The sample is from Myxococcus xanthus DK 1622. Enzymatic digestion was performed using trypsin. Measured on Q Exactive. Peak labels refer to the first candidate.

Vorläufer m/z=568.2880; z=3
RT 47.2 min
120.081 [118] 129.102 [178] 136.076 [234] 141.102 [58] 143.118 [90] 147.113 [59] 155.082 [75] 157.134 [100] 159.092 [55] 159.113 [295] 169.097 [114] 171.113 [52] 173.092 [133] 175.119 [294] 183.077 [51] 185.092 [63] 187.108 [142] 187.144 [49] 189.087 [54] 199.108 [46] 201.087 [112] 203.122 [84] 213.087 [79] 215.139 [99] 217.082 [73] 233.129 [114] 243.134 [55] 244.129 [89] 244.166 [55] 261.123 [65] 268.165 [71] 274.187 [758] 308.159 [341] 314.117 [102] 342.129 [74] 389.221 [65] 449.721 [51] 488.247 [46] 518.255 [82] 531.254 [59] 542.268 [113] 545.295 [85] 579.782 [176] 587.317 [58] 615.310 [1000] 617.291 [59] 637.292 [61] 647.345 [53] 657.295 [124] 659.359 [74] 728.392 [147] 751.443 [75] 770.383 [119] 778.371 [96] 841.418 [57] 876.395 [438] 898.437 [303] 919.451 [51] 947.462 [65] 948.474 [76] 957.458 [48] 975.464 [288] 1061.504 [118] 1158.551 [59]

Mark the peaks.
175.119  y1 +R
274.187  y2 +V
518.255  y4 +ED
615.310  y5 +P
308.159  y5++
728.392  y6 +L
1158.551  y10
579.782  y10++
545.295  b5
876.395  b8 +SED
975.464  b9 +V
199.108  b2-NH3
957.458  b9-H2O
187.144  int(TL-CO)
189.087  int(DT-CO)
215.139  int(TL)
217.082  int(DT)
342.129  int(PED)

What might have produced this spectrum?
KSDTLSEDVLPEDVR
Probability correct: 0.99
Looks chimeric with: EAMVDPYGALDTHER (3+, m/z 568.60): b2 201.087, y4 542.268, y5 657.295, y6 770.383, y7 841.418, y8 898.437, y9 1061.504